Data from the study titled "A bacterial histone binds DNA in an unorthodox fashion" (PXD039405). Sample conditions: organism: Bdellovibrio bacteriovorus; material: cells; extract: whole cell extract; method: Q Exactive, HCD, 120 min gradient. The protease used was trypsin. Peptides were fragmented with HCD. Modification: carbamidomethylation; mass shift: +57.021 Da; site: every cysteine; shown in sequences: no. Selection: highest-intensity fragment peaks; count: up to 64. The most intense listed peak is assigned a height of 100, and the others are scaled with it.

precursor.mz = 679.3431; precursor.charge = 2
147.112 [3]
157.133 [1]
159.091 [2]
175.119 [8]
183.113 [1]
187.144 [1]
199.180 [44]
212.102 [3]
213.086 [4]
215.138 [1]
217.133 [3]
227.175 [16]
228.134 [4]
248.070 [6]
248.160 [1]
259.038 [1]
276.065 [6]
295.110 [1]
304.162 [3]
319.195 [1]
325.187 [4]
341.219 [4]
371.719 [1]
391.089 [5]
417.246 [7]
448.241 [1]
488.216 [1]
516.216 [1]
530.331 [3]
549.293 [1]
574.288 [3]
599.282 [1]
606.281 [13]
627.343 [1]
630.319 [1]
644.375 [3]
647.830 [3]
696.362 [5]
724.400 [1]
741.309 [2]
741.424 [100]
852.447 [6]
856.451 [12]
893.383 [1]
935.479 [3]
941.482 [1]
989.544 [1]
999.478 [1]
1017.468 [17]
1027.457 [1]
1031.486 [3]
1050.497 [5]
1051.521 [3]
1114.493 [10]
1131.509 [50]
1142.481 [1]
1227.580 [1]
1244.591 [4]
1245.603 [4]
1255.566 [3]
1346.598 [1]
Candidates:
1. IIN(+0.98)CDPNILER (likely, 70%)
2. another sequence or form (long shot, 30%)
Assigned peaks: 175.119: y1+, 199.180: a2+, 212.102: PN internal, 213.086: DP internal, 227.175: b2+, 228.134: NI internal, 248.070: N(+0.98)C-CO internal, 276.065: N(+0.98)C internal, 304.162: y2+, 325.187: PNI internal, 341.219: NIL internal, 391.089: N(+0.98)CD internal, 417.246: y3+, 530.331: y4+, 627.343: y5-NH3+, 644.375: y5+, 724.400: y6-NH3+, 741.424: y6+, 856.451: y7+, 1131.509: y9+, 1244.591: y10+, 1245.603: y10+ 13C